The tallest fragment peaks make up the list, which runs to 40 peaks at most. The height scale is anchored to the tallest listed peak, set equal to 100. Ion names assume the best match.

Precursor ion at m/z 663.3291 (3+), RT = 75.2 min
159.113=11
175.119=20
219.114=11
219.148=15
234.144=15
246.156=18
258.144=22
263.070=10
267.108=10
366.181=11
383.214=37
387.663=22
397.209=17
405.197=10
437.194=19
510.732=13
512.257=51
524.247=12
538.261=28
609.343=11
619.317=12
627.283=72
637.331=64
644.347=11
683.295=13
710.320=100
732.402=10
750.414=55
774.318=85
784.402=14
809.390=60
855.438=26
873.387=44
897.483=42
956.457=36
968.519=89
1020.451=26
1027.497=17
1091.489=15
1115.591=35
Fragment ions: y1+ 175.12; internal FA 219.11; y2+ 246.16; internal M(ox)D 263.07; internal HE 267.11; internal FAF 366.18; y3+ 383.21; y6++ 387.66; y7-CH4SO++ 405.20; y7++ 437.19; y8++ 510.73; y4+ 512.26; b5+ 538.26; b6-H2O+ 619.32; y5+ 627.28; b6+ 637.33; y6-CH4SO+ 710.32; b7-H2O+ 732.40; b7+ 750.41; y6+ 774.32; y7-CH4SO+ 809.39; y7+ 873.39; b8+ 897.48; y8-CH4SO+ 956.46; b9+ 968.52; y8+ 1020.45; y9-CH4SO+ 1027.50; y9+ 1091.49; b10+ 1115.59
Best hit: LGTHEVIFAFVM(ox)DEHAR
ID confidence: very strong
Other possibilities: none in contention
Modifications: oxidation on M12
Calculated mass: 1986.9622 Da
Mass error: +1.7 ppm
Matched intensity: 86%
Bonds covered: 12 of 16
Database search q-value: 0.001
Order taken from the database: L1-E5

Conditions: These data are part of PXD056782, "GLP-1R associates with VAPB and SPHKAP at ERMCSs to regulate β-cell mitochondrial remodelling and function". The sample comes from Rattus norvegicus. Experimental condition: material: beta cell line (insulinoma cells); extract: anti-FLAG co-immunoprecipitate, on-bead tryptic digest. Digestion protease: trypsin. Fragmentation was carried out by HCD, with Q Exactive as the instrument.